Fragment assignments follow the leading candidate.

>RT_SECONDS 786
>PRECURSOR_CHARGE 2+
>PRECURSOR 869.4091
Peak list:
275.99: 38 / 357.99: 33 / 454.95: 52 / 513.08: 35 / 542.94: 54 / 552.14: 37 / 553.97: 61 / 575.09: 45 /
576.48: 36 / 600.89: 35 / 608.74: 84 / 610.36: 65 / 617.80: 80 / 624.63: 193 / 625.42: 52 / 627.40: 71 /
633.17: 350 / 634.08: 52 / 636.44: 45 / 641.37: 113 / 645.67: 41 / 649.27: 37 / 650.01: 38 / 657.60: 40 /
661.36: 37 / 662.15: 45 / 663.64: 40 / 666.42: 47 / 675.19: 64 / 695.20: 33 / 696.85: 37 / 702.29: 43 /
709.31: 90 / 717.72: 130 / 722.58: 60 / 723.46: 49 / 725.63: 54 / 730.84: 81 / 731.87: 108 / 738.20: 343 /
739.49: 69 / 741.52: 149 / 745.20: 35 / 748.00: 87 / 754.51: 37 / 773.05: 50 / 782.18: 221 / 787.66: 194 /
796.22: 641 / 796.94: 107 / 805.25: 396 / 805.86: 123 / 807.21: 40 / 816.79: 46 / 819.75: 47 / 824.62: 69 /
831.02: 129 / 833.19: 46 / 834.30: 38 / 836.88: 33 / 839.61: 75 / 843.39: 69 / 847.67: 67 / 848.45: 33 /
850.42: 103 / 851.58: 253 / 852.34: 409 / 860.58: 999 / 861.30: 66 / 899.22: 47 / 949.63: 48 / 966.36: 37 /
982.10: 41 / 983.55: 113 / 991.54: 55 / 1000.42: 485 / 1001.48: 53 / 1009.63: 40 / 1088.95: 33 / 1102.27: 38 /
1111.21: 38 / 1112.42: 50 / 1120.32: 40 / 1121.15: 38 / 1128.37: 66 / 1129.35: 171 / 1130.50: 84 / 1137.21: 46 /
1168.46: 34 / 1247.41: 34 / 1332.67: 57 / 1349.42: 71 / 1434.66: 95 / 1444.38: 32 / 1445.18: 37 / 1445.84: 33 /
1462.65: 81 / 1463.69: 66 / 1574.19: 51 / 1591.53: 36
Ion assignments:
* 275.99 = y2 +EK
* 552.14 = y4 +YI
* 738.20 = y6 +EG
* 633.17 = y10^2+
* 748.00 = y12^2+ +ND
* 805.25 = y13^2+ +N
* 357.99 = b3 +(+42.01)-SNN
* 1000.42 = b8
* 1129.35 = b9 +E
* 1349.42 = b11 +GY
* 1462.65 = b12 +I
* 731.87 = b12^2+
* 796.22 = b13^2+ +E
* 454.95 = b4-H2O
* 1112.42 = b9-NH3
* 1168.46 = b10-H2O
* 860.58 = parent-H2O^2+
* 1001.48 = b8 13C
* 1130.50 = b9 13C
* 1463.69 = b12 13C
Assignment: (+42.01)-SNNDQKRDEGYIEK - 0.99
Mods: acetylation on the N-terminus
Theoretical neutral mass: 1736.7966 Da
Mass error: +4.1 ppm
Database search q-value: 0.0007
Measured neutral mass: 1736.804 Da
Order not fixed by the main ion series: Q5-D8

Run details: Digestion was done with trypsin. Mass spectrometer: LTQ Orbitrap. Fragmentation method: CID. MS2 resolution: low (0.5 m/z tolerance).